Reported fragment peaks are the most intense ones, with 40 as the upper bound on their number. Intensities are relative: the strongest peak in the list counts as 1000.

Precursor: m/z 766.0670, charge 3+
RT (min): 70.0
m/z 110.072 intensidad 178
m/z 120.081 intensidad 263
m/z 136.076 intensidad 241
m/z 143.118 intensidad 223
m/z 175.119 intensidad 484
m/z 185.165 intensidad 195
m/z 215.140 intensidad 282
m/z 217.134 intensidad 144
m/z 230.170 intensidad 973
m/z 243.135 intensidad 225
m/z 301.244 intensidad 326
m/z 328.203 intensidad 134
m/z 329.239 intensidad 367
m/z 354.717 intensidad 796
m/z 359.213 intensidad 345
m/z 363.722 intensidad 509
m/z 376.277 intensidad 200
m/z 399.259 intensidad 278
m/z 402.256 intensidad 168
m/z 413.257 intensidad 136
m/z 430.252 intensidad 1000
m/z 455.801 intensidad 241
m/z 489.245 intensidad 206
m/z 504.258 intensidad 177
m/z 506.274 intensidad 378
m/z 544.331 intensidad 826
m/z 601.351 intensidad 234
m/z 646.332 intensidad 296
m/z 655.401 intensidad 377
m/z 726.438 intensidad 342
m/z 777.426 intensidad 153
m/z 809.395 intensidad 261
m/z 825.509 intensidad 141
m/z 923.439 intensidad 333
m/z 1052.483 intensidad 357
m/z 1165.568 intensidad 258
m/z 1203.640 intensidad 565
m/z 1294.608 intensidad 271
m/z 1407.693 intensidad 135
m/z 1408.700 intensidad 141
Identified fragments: 175.119 = y1 +R, 506.274 = y4 +PFS, 655.401 = b4, 328.203 = b4++, 726.438 = b5 +A, 363.722 = b5++, 825.509 = b6 +V, 413.257 = b6++, 489.245 = y4-NH3, 646.332 = y6-CH4SO, 809.395 = y7-CH4SO, 923.439 = y8-CH4SO, 1052.483 = y9-CH4SO, 1165.568 = y10-CH4SO, 1294.608 = y11-CH4SO, 1407.693 = y12-CH4SO, 354.717 = b5-H2O++, 120.081 = Imm-F, 136.076 = Imm-Y, 230.170 = intact tag, 1408.700 = y12-CH4SO iso1
Peptide: EAPK(+229.16)AVIELENYGM(+15.99)PFSR
Match confidence: toss-up
Neutral mass: 2295.179 Da

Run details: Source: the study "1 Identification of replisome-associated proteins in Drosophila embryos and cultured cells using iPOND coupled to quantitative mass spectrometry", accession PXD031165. The sample analysed here came from Drosophila melanogaster. Experimental condition: extract: iPOND streptavidin pull-down of EdU-labelled nascent chromatin; multiplexed conditions: EdU pulse and thymidine chase replicates. For digestion, trypsin was used. Method used for fragmentation: HCD.